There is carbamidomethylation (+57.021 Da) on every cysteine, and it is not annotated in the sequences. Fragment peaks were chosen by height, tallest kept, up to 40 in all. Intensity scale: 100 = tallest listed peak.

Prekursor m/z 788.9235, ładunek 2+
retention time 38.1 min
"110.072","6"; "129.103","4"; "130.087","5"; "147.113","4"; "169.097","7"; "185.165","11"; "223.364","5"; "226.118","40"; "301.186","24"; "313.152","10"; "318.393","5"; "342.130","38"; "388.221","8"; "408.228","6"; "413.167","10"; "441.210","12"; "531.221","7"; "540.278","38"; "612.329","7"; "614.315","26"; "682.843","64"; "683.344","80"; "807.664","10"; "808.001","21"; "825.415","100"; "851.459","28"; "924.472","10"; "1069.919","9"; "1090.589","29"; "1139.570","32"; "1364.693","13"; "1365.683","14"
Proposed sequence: IVPQSQVPNPESPGK
P(correct): 0.99
Formula: C69H113N19O23
Theoretical neutral mass: 1575.8257 Da
Precursor error: +4.3 ppm
Matched intensity: 71%
Bonds covered: 8 of 14
Source protein: YEATS domain-containing protein 2 (YEATS2, Q9ULM3)
Residues: 436-450
Taxon: Homo sapiens
Neutral mass: 1575.832 Da
Stretches of unproven order: I1-V2, P3-Q4, S5-Q6, P8-N9, P10-E11, P13-G14
Peak annotations: 825.415 is y8 | 683.344 is y13^2 M+1 | 682.843 is y13^2 | 226.118 is internal PQ | 540.278 is internal PQSQV | 1139.570 is y11 | 614.315 is y6 | 301.186 is y3 | 1364.693 is y13 | 441.210 is internal PQSQ | 185.165 is a2 | 313.152 is internal PQS | 924.472 is y9 | 388.221 is y4 | 408.228 is internal VPNP | 130.087 is y1-NH3 | 147.113 is y1 | 129.103 is y1-H2O

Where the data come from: The sample under study is from Homo sapiens. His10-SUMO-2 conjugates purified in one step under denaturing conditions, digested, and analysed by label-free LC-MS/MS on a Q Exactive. Recorded for this sample: strain: U2OS; treatment: hydroxyurea; time: 2 h; extract: His10-SUMO-2 conjugate purification (denaturing). The sample was digested using trypsin. Fragmentation type: HCD.